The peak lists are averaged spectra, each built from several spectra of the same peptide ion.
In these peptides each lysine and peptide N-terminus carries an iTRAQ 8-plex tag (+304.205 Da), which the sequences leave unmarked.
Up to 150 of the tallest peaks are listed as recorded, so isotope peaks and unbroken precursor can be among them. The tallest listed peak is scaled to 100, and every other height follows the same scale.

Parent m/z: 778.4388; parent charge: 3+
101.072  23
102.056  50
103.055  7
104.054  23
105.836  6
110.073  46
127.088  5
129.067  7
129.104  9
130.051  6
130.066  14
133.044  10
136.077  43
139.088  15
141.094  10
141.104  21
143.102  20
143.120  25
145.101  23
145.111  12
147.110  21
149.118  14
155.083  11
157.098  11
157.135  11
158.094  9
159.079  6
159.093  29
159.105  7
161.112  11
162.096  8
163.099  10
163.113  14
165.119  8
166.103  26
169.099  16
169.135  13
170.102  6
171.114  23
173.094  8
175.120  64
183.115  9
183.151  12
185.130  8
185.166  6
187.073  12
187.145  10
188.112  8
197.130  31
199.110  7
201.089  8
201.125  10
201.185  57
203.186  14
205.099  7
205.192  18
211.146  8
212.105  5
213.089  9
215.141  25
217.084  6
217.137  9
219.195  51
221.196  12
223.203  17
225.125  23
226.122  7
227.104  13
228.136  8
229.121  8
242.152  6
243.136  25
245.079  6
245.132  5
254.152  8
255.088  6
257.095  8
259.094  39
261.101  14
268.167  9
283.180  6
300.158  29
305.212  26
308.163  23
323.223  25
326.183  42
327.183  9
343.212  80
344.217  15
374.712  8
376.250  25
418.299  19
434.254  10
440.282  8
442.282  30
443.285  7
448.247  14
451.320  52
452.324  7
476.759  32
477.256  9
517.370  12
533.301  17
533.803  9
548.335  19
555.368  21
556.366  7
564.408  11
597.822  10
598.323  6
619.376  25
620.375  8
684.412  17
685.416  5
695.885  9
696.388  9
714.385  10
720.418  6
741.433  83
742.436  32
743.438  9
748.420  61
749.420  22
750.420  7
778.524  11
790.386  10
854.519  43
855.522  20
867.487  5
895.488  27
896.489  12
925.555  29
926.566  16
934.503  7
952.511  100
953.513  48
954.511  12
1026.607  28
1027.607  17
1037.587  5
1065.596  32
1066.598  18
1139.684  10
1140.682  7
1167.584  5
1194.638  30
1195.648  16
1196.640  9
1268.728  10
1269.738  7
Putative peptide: ATAAEFGIELTAIGELVPAR (99%)
Mods: only the fixed ones
Formula: C98[13C]7H173N26[15N]O32
Calculated monoisotopic mass: 2332.2945 Da
Matched intensity: 46%
Bond coverage: 17 of 19
Protein match: Selenide, water dikinase (selD, P16456)
Location: 319-338
Stretches of unproven order: T2-A3, P18-A19
Identified fragments:
m/z 175.12: y(1)
m/z 343.21: y(3)
m/z 442.28: y(4)
m/z 555.37: y(5)
m/z 684.41: y(6)
m/z 741.43: y(7)
m/z 854.52: y(8)
m/z 925.56: y(9)
m/z 1026.61: y(10)
m/z 1139.68: y(11)
m/z 1268.73: y(12)
m/z 376.25: b(1)
m/z 548.34: b(3)
m/z 619.38: b(4)
m/z 748.42: b(5)
m/z 895.49: b(6)
m/z 952.51: b(7)
m/z 1065.60: b(8)
m/z 1194.64: b(9)
m/z 158.09: y(1)-NH3
m/z 326.18: y(3)-NH3
m/z 934.50: b(7)-H2O
m/z 720.42: a(5)
m/z 867.49: a(6)
m/z 242.15: AIG internal
m/z 268.17: VPA internal
m/z 300.16: GIE internal
m/z 102.06: immonium E
m/z 305.21: intact tag
m/z 327.18: y(3)-NH3 isotope
m/z 344.22: y(3) isotope
m/z 443.29: y(4) isotope
m/z 556.37: y(5) isotope
m/z 620.38: b(4) isotope
m/z 685.42: y(6) isotope
m/z 742.44: y(7) isotope
m/z 743.44: y(7) 2nd isotope
m/z 749.42: b(5) isotope
m/z 750.42: b(5) 2nd isotope
m/z 855.52: y(8) isotope
m/z 896.49: b(6) isotope
m/z 926.57: y(9) isotope
m/z 953.51: b(7) isotope
m/z 954.51: b(7) 2nd isotope
m/z 1027.61: y(10) isotope
m/z 1066.60: b(8) isotope
m/z 1140.68: y(11) isotope
m/z 1195.65: b(9) isotope
m/z 1196.64: b(9) 2nd isotope
m/z 1269.74: y(12) isotope

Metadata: Biological source: Escherichia coli. Fragmentation by HCD.